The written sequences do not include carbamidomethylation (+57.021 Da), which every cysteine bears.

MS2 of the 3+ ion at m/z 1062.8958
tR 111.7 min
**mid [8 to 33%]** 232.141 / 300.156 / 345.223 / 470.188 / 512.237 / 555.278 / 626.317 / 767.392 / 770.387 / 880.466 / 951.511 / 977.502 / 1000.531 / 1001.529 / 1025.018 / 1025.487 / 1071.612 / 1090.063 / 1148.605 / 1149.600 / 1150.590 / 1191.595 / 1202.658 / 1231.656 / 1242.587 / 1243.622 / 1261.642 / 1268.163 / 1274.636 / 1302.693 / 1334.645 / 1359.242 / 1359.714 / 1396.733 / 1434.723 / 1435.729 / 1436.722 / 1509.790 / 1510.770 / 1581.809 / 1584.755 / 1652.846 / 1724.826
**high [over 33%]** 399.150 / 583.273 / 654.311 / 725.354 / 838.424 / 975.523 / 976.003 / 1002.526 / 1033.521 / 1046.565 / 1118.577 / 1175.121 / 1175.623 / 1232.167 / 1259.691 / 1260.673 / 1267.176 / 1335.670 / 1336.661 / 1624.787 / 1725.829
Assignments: y3 345.22, y9 975.52, y10 1046.57, y12 1202.66, y14 1396.73, y15 1510.77, y16 1581.81, y17 1652.85, y20^2+ 976.00, y21^2+ 1033.52, y22^2+ 1090.06, y23^2+ 1118.58, y24^2+ 1175.12, y25^2+ 1231.66, y26^2+ 1267.18, y27^2+ 1302.69, y28^2+ 1359.24, y31^2+ 1509.79, b5 470.19, b6 583.27, b7 654.31, b8 725.35, b9 838.42, b10 951.51, y21-NH3^2+ 1025.02, a6 555.28, a7 626.32, int(GEL) 300.16, int(PDGE) 399.15, int(PDGEL) 512.24, y24^2+ M+1 1175.62
Peptide: APDGELAALLGLDGQLAANHGGVAPGFLSEAVR
Est. probability: 90%
Molecular formula: C140H224N40O45 | Error: +5.8 ppm | Bond coverage: 18 of 32 | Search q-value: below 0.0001 | Protein match: ATPase, AAA family (MXAN_3195, Q1D7H7) | Location: 699-731 | Order not shown by the fragments: A1-P2, D3-E5, G14-L16, H20-G21, G22-V23, P25-E30, A31-R33

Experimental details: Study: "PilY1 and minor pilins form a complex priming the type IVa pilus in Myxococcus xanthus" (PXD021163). In terms of species, the sample is from Myxococcus xanthus DK 1622. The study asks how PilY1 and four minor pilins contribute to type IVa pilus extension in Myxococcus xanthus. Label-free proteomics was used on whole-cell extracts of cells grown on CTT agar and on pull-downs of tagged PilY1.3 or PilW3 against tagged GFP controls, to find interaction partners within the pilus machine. Sample details: strain: DK1622 derivative. Protease for the digest: trypsin. Source instrument: Q Exactive.